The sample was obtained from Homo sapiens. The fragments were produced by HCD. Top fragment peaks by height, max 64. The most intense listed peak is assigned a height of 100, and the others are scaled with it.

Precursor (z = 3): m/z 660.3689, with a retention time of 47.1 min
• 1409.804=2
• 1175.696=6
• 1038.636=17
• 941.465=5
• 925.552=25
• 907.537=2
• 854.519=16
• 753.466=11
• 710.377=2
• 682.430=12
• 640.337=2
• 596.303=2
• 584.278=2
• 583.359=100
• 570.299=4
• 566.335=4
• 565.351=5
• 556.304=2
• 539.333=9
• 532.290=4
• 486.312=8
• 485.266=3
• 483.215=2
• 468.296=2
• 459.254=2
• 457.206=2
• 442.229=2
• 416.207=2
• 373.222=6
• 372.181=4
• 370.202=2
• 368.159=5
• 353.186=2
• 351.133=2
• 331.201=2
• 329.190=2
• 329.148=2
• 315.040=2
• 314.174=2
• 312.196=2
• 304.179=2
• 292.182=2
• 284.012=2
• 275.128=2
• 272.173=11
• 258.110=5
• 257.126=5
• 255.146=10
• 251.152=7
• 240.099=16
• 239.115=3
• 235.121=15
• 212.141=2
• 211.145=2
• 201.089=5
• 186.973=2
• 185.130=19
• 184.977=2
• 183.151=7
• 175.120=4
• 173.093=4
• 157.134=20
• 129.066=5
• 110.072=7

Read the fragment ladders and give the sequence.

Precursor m/z = 660.3689, charge = 3+, neutral mass = 1978.085 Da.

y ladder from the C-terminus, baseline water + proton = 19.018:
y1 175.120: +156.102 = R
y2 272.173: +97.053 = P
y3 373.222: +101.049 = T
y5 583.359: +210.137 = a mass that would fit L/I + P
y6 682.430: +99.071 = V
y7 753.466: +71.036 = A
y8 854.519: +101.053 = T
y9 925.552: +71.033 = A
y10 1038.636: +113.084 = L/I
y11 1175.696: +137.060 = H
y13 1409.804: +234.108 = a mass that would fit A + Y, or F + S, or H + P
Subtracting the last y ion from MH+: 569.29 = unidentified residues

b series from the N-terminal end, starting value H+ (1.007):
b2 185.130: +184.123 = a mass that would fit A + L/I
b3 314.174: +129.044 = E
b4 442.229: +128.055 = Q
b(n) 941.465: +499.236 = unidentified residues

Joining the ladders at b 442.229 and y 1409.804: 128.07 = Q

Together the steps give <184.123>EQQ<234.108>HLATAV<210.137>TPR, with each open stretch written as its mass. L = Leu or Ile.

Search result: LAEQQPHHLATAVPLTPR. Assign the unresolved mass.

LA accounts for the 184.123 gap (calc. 184.121).
PH accounts for the 234.108 gap (calc. 234.112).
PL accounts for the 210.137 gap (calc. 210.137).
Peptide mass: 1978.075 Da (calculated).

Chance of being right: 0.99
Assigned peaks: 110.072 [imm H] | 157.134 [a(2)] | 173.093 [int. AT] | 175.120 [y(1)] | 183.151 [int. PL-CO] | 185.130 [b(2)] | 201.089 [int. AE] | 211.145 [int. PL] | 235.121 [int. PH] | 240.099 [int. EQ-H2O] | 251.152 [int. HL] | 255.146 [y(2)-NH3] | 257.126 [int. QQ] | 258.110 [int. EQ] | 272.173 [y(2)] | 275.128 [int. HH] | 292.182 [y(5)++] | 312.196 [int. PLT] | 314.174 [b(3)] | 329.148 [int. AEQ] | 372.181 [int. PHH] | 373.222 [y(3)] | 442.229 [b(4)] | 457.206 [int. AEQQ] | 468.296 [y(4)-H2O] | 485.266 [int. PHHL] | 556.304 [int. PHHLA] | 565.351 [y(5)-H2O] | 566.335 [y(5)-NH3] | 583.359 [y(5)] | 640.337 [b(12)-H2O++] | 682.430 [y(6)] | 753.466 [y(7)] | 854.519 [y(8)] | 907.537 [y(9)-H2O] | 925.552 [y(9)] | 941.465 [b(8)] | 1038.636 [y(10)] | 1175.696 [y(11)] | 1409.804 [y(13)]